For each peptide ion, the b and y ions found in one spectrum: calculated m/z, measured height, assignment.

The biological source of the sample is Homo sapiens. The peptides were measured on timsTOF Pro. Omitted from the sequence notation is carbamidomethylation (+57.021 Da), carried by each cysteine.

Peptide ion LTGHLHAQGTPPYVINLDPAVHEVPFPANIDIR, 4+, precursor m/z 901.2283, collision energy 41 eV
288.203 55 y2
330.185 65 b6++
351.201 41 y6++
409.219 74 b4
429.733 58 b8++
458.243 64 b9++
473.261 35 y8++
508.767 50 b10++
516.314 24 y4
521.788 68 y9++
557.294 65 b11++
605.820 43 b12++
630.357 9 y5
635.843 66 y11++
659.362 24 b6
687.352 66 b13++
701.394 49 y6
704.373 62 y12++
730.399 23 b7
736.886 95 b14++
753.907 39 y13++
789.425 21 y14++
793.428 42 b15++
798.447 66 y7
837.952 43 y15++
850.449 43 b16++
858.458 48 b8
895.465 29 y16++
906.991 9 b17++
915.480 18 b9
945.515 24 y8
952.007 60 y17++
1009.029 100 y18++
1016.527 65 b10
1042.568 40 y9
1065.571 40 y19++
1113.580 12 b11
1115.105 47 y20++
1141.636 29 y10
1196.637 49 y21++
1231.135 47 b23++
1245.163 46 y22++
1270.679 8 y11
1293.689 38 y23++

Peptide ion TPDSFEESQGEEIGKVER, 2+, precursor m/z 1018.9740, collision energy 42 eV
403.230 20 y3
588.346 73 y5
677.278 41 b6
701.430 81 y6
806.320 61 b7
893.352 100 b8
959.516 44 y8
1016.537 78 y9
1144.596 17 y10
1336.518 39 b12
1360.670 81 y12

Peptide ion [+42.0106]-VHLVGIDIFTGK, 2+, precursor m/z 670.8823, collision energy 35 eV
279.145 97 b2
305.182 89 y3
392.229 47 b3
452.250 44 y4
491.298 46 b4
548.319 64 b5
565.334 72 y5
661.403 22 b6
680.361 50 y6
776.430 13 b7
793.445 12 y7
850.467 100 y8
889.514 50 b8
949.535 58 y9
1062.619 28 y10
1137.630 18 b10

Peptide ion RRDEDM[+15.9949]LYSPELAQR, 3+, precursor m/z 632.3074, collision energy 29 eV
214.622 54 b3++
279.143 45 b4++
303.178 48 y2
336.657 100 b5++
357.201 41 y6++
374.215 41 y3
410.174 47 b6++
428.236 18 b3
466.716 56 b7++
487.299 58 y4
548.248 31 b8++
557.279 32 b4
591.764 88 b9++
612.308 44 y10++
616.341 28 y5
672.306 44 b5
704.812 46 b11++
713.394 62 y6
734.343 27 y12++
761.354 58 b12++
796.872 41 b13++
800.426 48 y7
819.341 31 b6
860.902 26 b14++
932.425 17 b7
963.489 35 y8
1076.573 14 y9
1095.489 31 b8
1223.609 26 y10

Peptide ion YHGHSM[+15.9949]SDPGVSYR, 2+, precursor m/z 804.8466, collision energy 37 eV
301.130 44 b2
338.182 4 y2
358.151 19 b3
425.214 31 y3
495.210 33 b4
581.304 10 y5
582.242 23 b5
678.357 100 y6
729.277 10 b6
793.384 4 y7
816.309 3 b7
880.416 19 y8
931.336 25 b8
1027.451 21 y9
1114.483 9 y10
1184.479 5 b11
1308.564 3 y12
1445.623 8 y13

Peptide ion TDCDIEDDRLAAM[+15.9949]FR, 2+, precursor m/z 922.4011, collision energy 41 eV
322.187 89 y2
377.113 21 b3
469.223 37 y3
492.139 100 b4
540.260 32 y4
605.224 95 b5
611.297 21 y5
724.381 56 y6
734.266 63 b6
880.482 74 y7
995.509 47 y8
1233.505 77 b10

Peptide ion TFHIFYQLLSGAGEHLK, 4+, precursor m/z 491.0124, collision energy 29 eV
249.123 44 b2
260.197 37 y2
386.182 95 b3
397.256 27 y3
399.709 51 y8++
456.251 42 y9++
469.232 26 b7++
499.266 37 b4
583.320 100 y5
646.335 51 b5
654.343 59 b11++
654.357 69 y6
711.378 42 y7
798.410 53 y8
809.398 45 b6
911.495 7 y9
937.457 43 b7
1050.541 26 b8

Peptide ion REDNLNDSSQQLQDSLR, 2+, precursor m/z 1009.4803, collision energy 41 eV
286.151 13 b2
375.235 100 y3
401.178 50 b3
490.262 25 y4
618.321 79 y5
857.375 19 b7

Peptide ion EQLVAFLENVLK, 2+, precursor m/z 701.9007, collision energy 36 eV
258.108 71 b2
359.265 88 y3
371.193 100 b3
470.261 32 b4
473.308 84 y4
602.351 32 y5
715.435 84 y6
862.503 88 y7
933.540 88 y8
1032.609 28 y9
1145.693 32 y10